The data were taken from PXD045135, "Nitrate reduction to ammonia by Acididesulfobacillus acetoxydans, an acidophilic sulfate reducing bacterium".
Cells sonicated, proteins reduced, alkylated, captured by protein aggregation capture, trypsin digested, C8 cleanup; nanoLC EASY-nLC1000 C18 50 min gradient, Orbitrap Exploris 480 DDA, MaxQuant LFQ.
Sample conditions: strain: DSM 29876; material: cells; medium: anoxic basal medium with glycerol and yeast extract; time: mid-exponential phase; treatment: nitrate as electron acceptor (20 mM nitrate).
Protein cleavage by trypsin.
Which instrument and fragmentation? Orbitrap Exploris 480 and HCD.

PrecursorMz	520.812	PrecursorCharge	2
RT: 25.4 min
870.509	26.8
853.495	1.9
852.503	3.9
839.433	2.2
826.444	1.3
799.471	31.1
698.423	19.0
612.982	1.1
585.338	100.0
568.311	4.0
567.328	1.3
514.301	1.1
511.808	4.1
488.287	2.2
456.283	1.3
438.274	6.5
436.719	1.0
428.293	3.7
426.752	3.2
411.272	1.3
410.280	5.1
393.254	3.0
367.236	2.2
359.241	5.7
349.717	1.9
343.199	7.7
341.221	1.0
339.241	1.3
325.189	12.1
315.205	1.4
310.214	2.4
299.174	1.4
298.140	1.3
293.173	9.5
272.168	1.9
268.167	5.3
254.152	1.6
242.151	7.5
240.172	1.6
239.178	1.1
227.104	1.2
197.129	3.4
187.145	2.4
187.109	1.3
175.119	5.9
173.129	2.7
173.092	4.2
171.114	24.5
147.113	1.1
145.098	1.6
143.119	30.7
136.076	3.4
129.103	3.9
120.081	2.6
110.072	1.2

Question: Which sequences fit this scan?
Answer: GLATLPEALR - high

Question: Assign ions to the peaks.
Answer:
143.119,a_2
145.098,internal AT-CO
171.114,b_2
173.092,internal AT
175.119,y_1
227.104,internal PE
242.151,b_3
293.173,y_5++
298.140,internal PEA
315.205,a_4
325.189,b_4-H2O
343.199,b_4
349.717,y_6++
359.241,y_3
426.752,y_8-H2O++
438.274,b_5-H2O
456.283,b_5
488.287,y_4
511.808,prec-H2O++
567.328,y_5-H2O
568.311,y_5-NH3
585.338,y_5
698.423,y_6
799.471,y_7
852.503,y_8-H2O
870.509,y_8

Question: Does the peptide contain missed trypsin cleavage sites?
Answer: No, none.

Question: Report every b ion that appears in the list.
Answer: b2, b3, b4 and b5.

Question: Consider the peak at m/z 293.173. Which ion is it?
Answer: m/z 293.173 = y_5++; the last 5 residues (PEALR), charge 2+.